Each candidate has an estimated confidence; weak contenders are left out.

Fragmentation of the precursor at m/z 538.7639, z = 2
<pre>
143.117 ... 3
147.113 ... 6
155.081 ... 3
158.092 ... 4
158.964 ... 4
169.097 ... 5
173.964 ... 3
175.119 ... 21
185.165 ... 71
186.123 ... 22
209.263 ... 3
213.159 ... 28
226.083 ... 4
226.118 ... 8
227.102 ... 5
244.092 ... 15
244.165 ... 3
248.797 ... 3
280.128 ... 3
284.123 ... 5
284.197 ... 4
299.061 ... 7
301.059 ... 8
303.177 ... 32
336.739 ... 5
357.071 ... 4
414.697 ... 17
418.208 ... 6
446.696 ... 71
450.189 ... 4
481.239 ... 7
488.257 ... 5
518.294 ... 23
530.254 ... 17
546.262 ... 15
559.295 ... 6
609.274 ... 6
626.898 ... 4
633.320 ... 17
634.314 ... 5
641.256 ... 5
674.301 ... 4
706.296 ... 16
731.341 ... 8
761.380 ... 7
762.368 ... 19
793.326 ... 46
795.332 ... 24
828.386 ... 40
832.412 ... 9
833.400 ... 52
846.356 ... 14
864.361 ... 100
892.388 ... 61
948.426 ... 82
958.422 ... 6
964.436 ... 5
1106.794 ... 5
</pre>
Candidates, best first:
#1 LVASC(cam)QDGAR (0.99)
PTMs: carbamidomethylation on C5
Formula: C42H73N15O16S
Matched intensity: 38%
Backbone bonds with an ion: 7 of 9
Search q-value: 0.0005
Observed mass: 1075.513 Da
Stretches of unproven order: L1-V2, G8-A9
Peaks accounted for:
y1-NH3	158.092
y1	175.119
a2	185.165
b2	213.159
internal-DGA	244.092
b3	284.197
y3	303.177
y4	418.208
y5	546.262
y6	706.296
y7	793.326
y8-H2O	846.356
y8	864.361

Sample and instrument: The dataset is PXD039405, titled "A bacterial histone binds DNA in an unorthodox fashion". Sample details: organism: Bdellovibrio bacteriovorus; material: cells; extract: whole cell extract; method: Q Exactive, HCD, 120 min gradient. Digestion: trypsin. Fragment ions were generated by HCD.